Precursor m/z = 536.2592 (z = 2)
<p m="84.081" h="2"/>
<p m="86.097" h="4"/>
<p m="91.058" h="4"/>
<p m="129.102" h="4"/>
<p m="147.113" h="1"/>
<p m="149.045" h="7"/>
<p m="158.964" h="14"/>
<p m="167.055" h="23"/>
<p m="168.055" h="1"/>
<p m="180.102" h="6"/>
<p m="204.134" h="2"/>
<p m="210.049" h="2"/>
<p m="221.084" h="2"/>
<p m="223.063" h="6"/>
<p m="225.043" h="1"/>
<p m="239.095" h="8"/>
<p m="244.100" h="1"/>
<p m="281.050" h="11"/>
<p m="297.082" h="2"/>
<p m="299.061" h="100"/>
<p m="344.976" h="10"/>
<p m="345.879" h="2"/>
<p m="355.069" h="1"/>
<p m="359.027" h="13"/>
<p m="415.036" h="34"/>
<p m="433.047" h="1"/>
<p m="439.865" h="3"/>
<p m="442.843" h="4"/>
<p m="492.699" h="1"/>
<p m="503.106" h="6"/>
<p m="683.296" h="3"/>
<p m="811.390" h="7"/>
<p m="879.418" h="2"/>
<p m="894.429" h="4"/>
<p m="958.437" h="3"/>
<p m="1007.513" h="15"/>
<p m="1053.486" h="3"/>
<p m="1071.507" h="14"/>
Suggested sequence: LM(ox)KDGVGEGK and a sodium ion in place of a proton (+21.982 Da), position not fixed by the fragments [tentative]
Annotation:
84.081,K-NH3 immonium
86.097,L/I immonium
129.102,y1-H2O
147.113,y1
204.134,y2
683.296,y7
811.390,y8
894.429,y9-CH4SO
1071.507,parent

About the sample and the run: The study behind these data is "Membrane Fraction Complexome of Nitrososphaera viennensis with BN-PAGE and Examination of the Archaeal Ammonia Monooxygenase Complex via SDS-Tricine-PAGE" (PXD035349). The material is from Nitrososphaera viennensis EN76. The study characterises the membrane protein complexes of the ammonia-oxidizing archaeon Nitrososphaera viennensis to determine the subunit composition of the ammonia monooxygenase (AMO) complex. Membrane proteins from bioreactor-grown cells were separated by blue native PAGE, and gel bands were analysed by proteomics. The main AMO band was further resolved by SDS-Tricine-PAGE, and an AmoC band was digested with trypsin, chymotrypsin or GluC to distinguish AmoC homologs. Proteolysis: trypsin. Mass spectrometer used: Q Exactive HF. The software merged each recognised isotope cluster into one peak at charge 1.